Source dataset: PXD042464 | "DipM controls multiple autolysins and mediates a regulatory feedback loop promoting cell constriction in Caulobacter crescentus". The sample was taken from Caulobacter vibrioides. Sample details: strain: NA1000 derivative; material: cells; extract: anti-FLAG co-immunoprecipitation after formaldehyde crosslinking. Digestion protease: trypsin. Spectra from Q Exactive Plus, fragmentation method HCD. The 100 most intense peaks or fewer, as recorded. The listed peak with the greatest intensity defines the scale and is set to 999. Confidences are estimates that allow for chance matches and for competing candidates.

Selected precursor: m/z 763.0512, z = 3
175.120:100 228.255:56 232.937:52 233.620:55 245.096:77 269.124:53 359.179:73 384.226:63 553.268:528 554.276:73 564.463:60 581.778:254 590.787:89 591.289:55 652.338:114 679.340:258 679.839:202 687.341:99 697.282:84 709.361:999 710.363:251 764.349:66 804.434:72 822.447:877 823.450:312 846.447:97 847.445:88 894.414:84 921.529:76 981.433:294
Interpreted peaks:
175.120 y1+
553.268 y5+
652.338 y6+
709.361 y7+
822.447 y8+
921.529 y9+
697.282 b6+
981.433 b9+
804.434 y8-H2O+
384.226 internal-QGVV
554.276 y5+ iso1
710.363 y7+ iso1
823.450 y8+ iso1
Peptide matches:
- ADPSYYQGVVANTVLGVGFSSR	90%
Modifications: none; Elemental formula: C102H155N27O33; Precursor error: +1.6 ppm; Protein's organism: Caulobacter vibrioides; Stretches of unproven order: A1-Y6, Q7-V9, V10-T13, G18-S21